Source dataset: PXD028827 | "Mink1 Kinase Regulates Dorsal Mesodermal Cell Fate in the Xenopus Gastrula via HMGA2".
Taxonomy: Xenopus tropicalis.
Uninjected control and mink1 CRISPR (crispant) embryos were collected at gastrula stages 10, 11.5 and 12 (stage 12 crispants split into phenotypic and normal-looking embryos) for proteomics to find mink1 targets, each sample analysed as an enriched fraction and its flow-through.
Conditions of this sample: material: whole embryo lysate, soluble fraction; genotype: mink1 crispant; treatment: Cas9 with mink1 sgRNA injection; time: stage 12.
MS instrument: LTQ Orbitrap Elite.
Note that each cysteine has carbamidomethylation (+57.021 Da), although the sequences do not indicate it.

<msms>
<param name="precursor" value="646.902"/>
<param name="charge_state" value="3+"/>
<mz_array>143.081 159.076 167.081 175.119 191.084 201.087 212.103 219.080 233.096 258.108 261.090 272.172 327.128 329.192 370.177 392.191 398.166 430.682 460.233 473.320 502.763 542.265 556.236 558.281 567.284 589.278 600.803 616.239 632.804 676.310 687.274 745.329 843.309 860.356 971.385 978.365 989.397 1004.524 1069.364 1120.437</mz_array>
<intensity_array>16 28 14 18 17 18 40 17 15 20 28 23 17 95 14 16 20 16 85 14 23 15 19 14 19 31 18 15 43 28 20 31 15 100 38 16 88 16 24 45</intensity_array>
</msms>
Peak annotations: 175.12 [y1]; 272.17 [y2]; 329.19 [y3]; 460.23 [y4]; 589.28 [y5]; 676.31 [y6]; 843.31 [y7]; 159.08 [b2]; 745.33 [y7-H3PO4]; 860.36 [y8-H3PO4]; 430.68 [y8-H3PO4^2]; 989.40 [y9-H3PO4]; 1069.36 [y9-H2O]; 1120.44 [y10-H3PO4]; 212.10 [b3-H2O]; 398.17 [b5-H2O]; 556.24 [b7-H2O]; 201.09 [int(AE)]; 233.10 [int(ME-CO)]; 258.11 [int(AEG)]; 261.09 [int(ME)]
Call: ASAEGASM[Oxidation]MEDS[Phospho]SEMGPR, probability 0.70; alternatively ASAEGASMM[Oxidation]EDS[Phospho]SEMGPR, probability 0.25
Precursor neutral mass: 1937.684 Da